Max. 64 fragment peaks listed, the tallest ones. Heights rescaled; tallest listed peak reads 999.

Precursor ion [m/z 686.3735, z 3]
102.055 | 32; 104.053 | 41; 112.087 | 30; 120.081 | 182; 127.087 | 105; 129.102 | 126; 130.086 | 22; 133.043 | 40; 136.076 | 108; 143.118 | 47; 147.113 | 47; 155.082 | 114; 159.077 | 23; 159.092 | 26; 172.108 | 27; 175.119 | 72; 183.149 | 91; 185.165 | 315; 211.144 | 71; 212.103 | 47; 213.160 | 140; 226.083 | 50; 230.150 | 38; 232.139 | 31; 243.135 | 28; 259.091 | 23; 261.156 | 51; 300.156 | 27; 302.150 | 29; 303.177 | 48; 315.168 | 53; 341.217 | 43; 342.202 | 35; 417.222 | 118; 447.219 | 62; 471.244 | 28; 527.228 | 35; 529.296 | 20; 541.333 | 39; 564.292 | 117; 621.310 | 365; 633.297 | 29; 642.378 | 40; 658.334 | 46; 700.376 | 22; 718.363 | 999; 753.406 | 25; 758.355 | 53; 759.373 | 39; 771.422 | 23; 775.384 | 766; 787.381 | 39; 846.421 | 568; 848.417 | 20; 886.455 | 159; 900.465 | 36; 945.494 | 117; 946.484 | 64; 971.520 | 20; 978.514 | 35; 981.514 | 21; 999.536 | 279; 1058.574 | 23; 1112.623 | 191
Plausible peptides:
  VLEETKADLLVAGPGFNAGR | 99%
Chemical formula: C91H149N25O29; Mass error: +1.6 ppm; Matched intensity: 80%; Bonds covered: 17 of 19; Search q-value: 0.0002; From protein: Glycine reductase complex selenoprotein GrdB2 (TPE_2133, S5ZPS2); Residues whose order the peaks leave open: V1-L2, T5-K6
Interpreted peaks: 102.055 -> imm E; 112.087 -> imm R-NH3; 120.081 -> imm F; 127.087 -> int. GP-CO; 155.082 -> int. GP; 175.119 -> y1; 185.165 -> a2; 212.103 -> int. GPG; 213.160 -> b2; 230.150 -> int. TK; 232.139 -> y2; 243.135 -> int. LE; 259.091 -> int. EE; 300.156 -> int. ADL; 302.150 -> int. PGF; 303.177 -> y3; 315.168 -> int. KAD; 341.217 -> int. LVAG; 342.202 -> b3; 417.222 -> y4; 471.244 -> b4; 564.292 -> y5; 621.310 -> y6; 700.376 -> b6; 718.363 -> y7; 753.406 -> b7-H2O; 758.355 -> y8-NH3; 771.422 -> b7; 775.384 -> y8; 846.421 -> y9; 886.455 -> b8; 945.494 -> y10; 981.514 -> b9-H2O; 999.536 -> b9; 1058.574 -> y11; 1112.623 -> b10

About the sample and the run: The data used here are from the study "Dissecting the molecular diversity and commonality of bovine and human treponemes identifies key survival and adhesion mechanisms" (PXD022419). Conditions of this sample: organism: Treponema pedis; material: cell pellet. Digestion protease: trypsin. Spectra were acquired on Q Exactive.